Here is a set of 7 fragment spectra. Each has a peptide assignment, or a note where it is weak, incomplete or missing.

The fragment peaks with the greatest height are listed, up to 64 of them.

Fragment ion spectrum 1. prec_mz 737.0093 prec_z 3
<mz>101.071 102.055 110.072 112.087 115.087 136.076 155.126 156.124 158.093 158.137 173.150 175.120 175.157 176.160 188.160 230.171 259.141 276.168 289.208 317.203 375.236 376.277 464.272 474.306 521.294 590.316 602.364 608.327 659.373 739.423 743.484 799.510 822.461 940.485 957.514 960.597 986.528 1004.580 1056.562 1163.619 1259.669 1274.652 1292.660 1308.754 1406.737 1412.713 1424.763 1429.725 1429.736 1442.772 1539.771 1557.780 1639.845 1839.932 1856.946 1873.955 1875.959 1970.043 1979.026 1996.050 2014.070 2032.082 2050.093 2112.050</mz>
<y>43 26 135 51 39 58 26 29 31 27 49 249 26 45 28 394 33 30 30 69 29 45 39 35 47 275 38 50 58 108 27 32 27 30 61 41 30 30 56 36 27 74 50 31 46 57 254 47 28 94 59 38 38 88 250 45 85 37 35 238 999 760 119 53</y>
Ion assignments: 101.071 -> Imm-Q, 110.072 -> Imm-H, 112.087 -> Imm-R-NH3, 136.076 -> Imm-Y, 158.093 -> y1-NH3+, 175.120 -> y1+, 230.171 -> cleaved tag, 259.141 -> y2-NH3+, 276.168 -> y2+, 289.208 -> a1+, 317.203 -> b1+, 375.236 -> y3+, 464.272 -> b2+, 474.306 -> y4+, 521.294 -> b3+, 590.316 -> b4-H3PO4+, 602.364 -> y5+, 739.423 -> y6+, 822.461 -> y7-H3PO4+, 957.514 -> b7-H3PO4+, 1056.562 -> y9-H3PO4+
Plausible peptides:
1) [TMT6plex]-SFGS[Phospho]PNRAYT[Phospho]HQVVTR (0.90)
2) [TMT6plex]-SFGSPNRAY[Phospho]T[Phospho]HQVVTR (0.05)
The fragments leave the site open.
Precursor error: -0.9 ppm
Protein: Cyclin-dependent kinase 7 (CDK7, P50613)
Organism: Homo sapiens

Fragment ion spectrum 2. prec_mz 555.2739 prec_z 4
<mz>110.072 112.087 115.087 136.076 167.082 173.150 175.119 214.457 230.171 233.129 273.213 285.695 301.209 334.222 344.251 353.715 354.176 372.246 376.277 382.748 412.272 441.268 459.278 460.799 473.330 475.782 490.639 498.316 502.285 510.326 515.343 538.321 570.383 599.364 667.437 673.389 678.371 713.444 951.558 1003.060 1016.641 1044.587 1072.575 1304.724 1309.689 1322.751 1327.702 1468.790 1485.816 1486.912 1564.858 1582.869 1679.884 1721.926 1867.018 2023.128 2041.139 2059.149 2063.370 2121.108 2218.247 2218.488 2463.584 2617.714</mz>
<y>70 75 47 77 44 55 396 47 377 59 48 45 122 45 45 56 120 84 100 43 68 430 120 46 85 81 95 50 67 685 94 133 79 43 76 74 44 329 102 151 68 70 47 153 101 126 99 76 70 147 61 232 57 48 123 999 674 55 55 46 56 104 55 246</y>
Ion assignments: 112.087 -> Imm-R-NH3, 136.076 -> Imm-Y, 175.119 -> y1+, 230.171 -> cleaved tag, 273.213 -> a1+, 301.209 -> b1+, 344.251 -> a2+, 372.246 -> b2+, 441.268 -> b3-H3PO4+, 475.782 -> y9-H3PO4++, 498.316 -> y4-NH3+, 515.343 -> y4+, 538.321 -> b4-H3PO4+, 599.364 -> y5-NH3+, 713.444 -> y6+, 1072.575 -> b8-H3PO4+
Plausible peptides:
1) [TMT6plex]-AAS[Phospho]PYSQRPAS[Phospho]PTAIRR (0.55)
2) [TMT6plex]-AASPYS[Phospho]QRPAS[Phospho]PTAIRR (0.40)
The fragments leave the site open.
Protein: Plakophilin-4 (PKP4, Q99569)
Organism: Homo sapiens

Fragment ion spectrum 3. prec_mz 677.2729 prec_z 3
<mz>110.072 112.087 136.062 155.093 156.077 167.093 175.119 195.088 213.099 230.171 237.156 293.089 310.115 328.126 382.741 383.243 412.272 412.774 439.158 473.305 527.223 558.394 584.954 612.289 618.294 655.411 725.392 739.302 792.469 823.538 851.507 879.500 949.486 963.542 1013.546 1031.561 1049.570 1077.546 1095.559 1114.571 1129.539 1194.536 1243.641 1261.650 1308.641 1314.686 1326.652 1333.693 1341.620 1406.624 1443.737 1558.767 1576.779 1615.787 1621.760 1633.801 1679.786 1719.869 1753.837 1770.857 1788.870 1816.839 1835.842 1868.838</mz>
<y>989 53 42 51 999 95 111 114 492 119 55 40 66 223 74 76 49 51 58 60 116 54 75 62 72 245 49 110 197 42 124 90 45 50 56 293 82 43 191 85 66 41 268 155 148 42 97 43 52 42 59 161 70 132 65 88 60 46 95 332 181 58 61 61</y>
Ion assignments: 110.072 -> Imm-H, 112.087 -> Imm-R-NH3, 156.077 -> y1+, 195.088 -> y2-H2O+, 213.099 -> y2+, 230.171 -> cleaved tag, 237.156 -> b2++, 310.115 -> y3-H2O+, 328.126 -> y3+, 439.158 -> y4-NH3+, 473.305 -> b2+, 527.223 -> y5+, 558.394 -> a3+, 655.411 -> b4-H3PO4+, 739.302 -> y7+, 792.469 -> b5-H3PO4+, 879.500 -> b6-H3PO4+
Plausible peptides:
1) [TMT6plex]-SRLS[Phospho]HSM[Oxidation]S[Phospho]PDAQDGH (0.60)
2) [TMT6plex]-SRLSHS[Phospho]M[Oxidation]S[Phospho]PDAQDGH (0.35)
The fragments leave the site open.
Protein: Cordon-bleu protein-like 1 (COBLL1, Q53SF7)
Organism: Homo sapiens

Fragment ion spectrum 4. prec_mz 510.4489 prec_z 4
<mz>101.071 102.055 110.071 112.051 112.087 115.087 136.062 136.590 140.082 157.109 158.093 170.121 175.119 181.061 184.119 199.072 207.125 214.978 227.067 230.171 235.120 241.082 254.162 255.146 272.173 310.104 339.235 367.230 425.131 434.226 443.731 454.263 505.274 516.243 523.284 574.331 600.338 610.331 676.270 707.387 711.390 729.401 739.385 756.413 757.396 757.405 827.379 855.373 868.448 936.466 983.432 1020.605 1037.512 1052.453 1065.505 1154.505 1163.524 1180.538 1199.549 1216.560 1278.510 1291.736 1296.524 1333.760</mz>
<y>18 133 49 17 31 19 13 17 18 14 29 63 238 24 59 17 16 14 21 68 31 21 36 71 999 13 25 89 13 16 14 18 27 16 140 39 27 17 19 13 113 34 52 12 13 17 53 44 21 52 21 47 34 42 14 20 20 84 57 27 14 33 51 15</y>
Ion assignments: 101.071 -> Imm-Q, 102.055 -> Imm-E, 110.071 -> Imm-H, 112.087 -> Imm-R-NH3, 136.590 -> y2++, 157.109 -> y1-H2O+, 158.093 -> y1-NH3+, 175.119 -> y1+, 184.119 -> b1++, 207.125 -> internal-PH-CO, 230.171 -> cleaved tag, 235.120 -> internal-PH, 254.162 -> y2-H2O+, 255.146 -> y2-NH3+, 272.173 -> y2+, 339.235 -> a1+, 367.230 -> b1+, 454.263 -> b2+, 516.243 -> y4+, 523.284 -> b3-H3PO4+, 757.396 -> b5-H3PO4+, 827.379 -> a5+, 855.373 -> b5+, 983.432 -> b6+, 1052.453 -> b7-H3PO4+, 1296.524 -> b9-H3PO4+
Plausible peptides:
1) [TMT6plex]-HSS[Phospho]PHQS[Phospho]EDEEDPR (0.98)
Precursor error: -0.2 ppm
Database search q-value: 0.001
Protein: Glycogen [starch] synthase, muscle (GYS1, P13807)
Organism: Homo sapiens

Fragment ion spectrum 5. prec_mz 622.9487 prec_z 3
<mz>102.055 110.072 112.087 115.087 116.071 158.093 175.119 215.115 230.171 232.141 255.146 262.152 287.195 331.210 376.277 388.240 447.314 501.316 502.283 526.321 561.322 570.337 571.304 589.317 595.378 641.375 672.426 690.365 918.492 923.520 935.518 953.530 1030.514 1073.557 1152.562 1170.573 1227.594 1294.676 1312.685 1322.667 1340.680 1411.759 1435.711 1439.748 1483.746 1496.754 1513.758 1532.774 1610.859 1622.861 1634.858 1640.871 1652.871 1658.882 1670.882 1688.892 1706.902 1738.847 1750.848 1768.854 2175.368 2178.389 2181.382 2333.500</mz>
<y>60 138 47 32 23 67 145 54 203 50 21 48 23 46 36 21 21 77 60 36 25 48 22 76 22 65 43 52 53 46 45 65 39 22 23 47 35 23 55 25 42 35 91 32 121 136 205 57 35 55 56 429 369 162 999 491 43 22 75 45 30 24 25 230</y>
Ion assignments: 102.055 -> Imm-E, 112.087 -> Imm-R-NH3, 158.093 -> y1-NH3+, 175.119 -> y1+, 215.115 -> y2-NH3+, 230.171 -> cleaved tag, 232.141 -> y2+, 287.195 -> b1+, 331.210 -> y3+, 388.240 -> b2+, 501.316 -> y5+, 502.283 -> b4+, 561.322 -> a5+, 570.337 -> y6-H3PO4+, 571.304 -> b5-H2O+, 589.317 -> b5+, 641.375 -> y7-H3PO4+, 1030.514 -> b9-H3PO4+
Plausible peptides:
1) [TMT6plex]-GTGGSES[Phospho]SRAS[Phospho]GLVGR (0.60)
2) [TMT6plex]-GTGGSESS[Phospho]RAS[Phospho]GLVGR (0.25)
The fragments leave the site open.
Protein: SUN domain-containing protein 2 (SUN2, Q9UH99)
Organism: Homo sapiens

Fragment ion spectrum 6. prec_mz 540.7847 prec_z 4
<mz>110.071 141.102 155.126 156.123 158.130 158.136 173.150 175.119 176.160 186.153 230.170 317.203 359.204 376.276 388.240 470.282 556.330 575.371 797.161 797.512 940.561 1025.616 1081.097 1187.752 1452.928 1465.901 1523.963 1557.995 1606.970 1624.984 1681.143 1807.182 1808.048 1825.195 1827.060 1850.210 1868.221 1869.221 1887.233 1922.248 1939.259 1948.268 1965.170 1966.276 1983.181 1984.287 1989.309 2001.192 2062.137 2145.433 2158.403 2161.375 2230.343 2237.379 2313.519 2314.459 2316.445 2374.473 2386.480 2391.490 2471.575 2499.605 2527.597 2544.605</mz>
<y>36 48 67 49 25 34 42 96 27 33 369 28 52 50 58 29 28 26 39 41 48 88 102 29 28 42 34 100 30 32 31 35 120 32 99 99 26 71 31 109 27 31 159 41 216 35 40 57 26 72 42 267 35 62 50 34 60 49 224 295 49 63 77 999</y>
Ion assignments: no assignments
Plausible peptides: unidentified

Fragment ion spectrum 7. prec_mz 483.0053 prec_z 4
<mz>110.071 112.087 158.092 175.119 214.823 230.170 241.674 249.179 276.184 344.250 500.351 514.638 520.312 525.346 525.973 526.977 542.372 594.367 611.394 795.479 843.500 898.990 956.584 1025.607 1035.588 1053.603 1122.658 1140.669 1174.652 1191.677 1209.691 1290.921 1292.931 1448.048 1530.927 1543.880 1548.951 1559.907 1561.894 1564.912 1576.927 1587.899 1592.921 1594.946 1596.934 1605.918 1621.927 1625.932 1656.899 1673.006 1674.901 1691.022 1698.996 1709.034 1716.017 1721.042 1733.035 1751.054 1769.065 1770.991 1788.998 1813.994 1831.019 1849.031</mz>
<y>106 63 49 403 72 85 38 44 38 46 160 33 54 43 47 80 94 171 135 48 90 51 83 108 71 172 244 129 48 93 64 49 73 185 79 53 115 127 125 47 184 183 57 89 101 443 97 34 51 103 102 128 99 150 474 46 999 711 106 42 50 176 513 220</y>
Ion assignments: no assignments
Plausible peptides: unidentified

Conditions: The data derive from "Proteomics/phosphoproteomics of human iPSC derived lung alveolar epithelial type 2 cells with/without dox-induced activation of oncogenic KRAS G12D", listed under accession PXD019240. Sample from Homo sapiens. The protease used was trypsin. The spectra were recorded on Q Exactive HF-X. Peaks come from MaxQuant's processed lists, in which most multiply charged fragments are given as 1+.